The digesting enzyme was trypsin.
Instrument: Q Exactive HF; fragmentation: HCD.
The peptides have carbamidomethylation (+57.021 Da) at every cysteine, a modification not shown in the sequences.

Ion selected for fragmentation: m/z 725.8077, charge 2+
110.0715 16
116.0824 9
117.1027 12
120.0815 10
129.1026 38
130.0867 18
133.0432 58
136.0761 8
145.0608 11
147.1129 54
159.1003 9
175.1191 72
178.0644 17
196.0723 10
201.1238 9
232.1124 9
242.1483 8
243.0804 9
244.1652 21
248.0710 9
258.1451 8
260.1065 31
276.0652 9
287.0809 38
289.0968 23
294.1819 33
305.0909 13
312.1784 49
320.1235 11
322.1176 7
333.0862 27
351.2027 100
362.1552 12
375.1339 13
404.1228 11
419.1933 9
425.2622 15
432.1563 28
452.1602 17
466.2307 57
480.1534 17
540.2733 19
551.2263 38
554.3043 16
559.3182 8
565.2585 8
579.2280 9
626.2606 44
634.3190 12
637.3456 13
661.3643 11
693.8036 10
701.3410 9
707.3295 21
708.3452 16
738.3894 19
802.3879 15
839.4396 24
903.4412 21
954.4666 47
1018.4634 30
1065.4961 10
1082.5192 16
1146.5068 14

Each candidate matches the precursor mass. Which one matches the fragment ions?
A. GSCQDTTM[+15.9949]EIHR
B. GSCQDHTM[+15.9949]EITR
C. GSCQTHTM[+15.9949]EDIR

Option A. The counts of b and y ions that match are 10 for A, 6 for B and 5 for C.

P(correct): 0.99
Peaks accounted for:
y1	175.1191
imm C(cam)	133.0432
y2	312.1784
y8-CH4SO	954.4666
b3-H2O	287.0809
y8	1018.4634
y7-CH4SO	839.4396
y7	903.4412
y6-CH4SO	738.3894
imm H	110.0715
y4	554.3043
y9-CH4SO	1082.5192
y3	425.2622
y6	802.3879
b3	305.0909
y5-CH4SO	637.3456
b2	145.0608
CQD internal	404.1228
precursor-CH4SO++	693.8036
y5	701.3410